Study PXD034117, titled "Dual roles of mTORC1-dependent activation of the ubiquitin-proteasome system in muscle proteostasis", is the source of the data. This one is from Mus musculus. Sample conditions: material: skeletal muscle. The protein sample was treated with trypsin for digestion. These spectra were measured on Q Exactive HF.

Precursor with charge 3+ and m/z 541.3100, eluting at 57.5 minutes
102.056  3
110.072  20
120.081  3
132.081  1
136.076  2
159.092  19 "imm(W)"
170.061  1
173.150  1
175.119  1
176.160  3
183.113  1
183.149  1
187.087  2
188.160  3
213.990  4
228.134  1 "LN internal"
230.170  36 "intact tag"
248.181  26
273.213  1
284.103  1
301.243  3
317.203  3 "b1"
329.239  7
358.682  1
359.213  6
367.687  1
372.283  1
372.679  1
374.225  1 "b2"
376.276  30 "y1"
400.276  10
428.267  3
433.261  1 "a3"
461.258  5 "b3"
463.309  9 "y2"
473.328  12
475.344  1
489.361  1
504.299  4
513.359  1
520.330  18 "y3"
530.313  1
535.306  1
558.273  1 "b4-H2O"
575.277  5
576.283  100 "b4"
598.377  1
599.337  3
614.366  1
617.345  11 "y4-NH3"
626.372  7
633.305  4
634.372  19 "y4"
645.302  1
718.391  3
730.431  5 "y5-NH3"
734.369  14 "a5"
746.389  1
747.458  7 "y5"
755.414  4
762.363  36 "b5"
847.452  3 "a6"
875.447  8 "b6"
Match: [TMT6plex]-SGSDWILNGSK[TMT6plex]
Est. probability: 90%
Modifications: a TMT 6/10/11-plex tag on the N-terminus and a TMT 6/10/11-plex tag on K11 | Elemental formula: C66[13C]8H118N16[15N]2O22 | Calculated monoisotopic mass: 1620.8877 Da | Error: +12.6 ppm | Backbone bonds with an ion: 10 of 10 | Species: Mus musculus | Precursor neutral mass: 1620.908 Da | Residues the ladder does not order: none